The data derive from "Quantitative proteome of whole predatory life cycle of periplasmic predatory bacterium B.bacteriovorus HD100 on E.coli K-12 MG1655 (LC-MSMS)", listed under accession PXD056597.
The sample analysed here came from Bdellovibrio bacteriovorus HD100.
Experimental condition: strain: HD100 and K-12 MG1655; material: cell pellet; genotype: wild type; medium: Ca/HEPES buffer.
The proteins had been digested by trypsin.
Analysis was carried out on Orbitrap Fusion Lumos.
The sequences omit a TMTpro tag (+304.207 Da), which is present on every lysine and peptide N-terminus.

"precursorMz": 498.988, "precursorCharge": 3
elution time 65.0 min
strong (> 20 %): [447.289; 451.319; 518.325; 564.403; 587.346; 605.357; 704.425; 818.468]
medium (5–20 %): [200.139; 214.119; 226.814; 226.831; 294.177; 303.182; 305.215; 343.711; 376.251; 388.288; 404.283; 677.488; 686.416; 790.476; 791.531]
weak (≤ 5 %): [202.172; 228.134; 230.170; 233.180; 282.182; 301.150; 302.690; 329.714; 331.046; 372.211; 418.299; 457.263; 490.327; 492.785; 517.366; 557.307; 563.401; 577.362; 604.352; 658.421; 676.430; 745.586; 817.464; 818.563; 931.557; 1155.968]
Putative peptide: AAASVNILK
Est. probability: 99%
PTMs: only the fixed ones
Chemical formula: C55[13C]14H121N13[15N]4O18
Intensity explained: 82%
Cleavages seen: 8 of 8
Species: Bdellovibrio bacteriovorus
Ions assigned: 200.139 (int. NI-CO), 214.119 (int. VN), 228.134 (int. NI), 301.150 (int. SVN), 305.215 (tag ion), 376.251 (b1), 447.289 (b2), 451.319 (y1), 490.327 (a3), 518.325 (b3), 564.403 (y2), 577.362 (a4), 587.346 (b4-H2O), 605.357 (b4), 676.430 (a5), 677.488 (y3), 686.416 (b5-H2O), 704.425 (b5), 790.476 (a6), 791.531 (y4), 818.468 (b6), 931.557 (b7)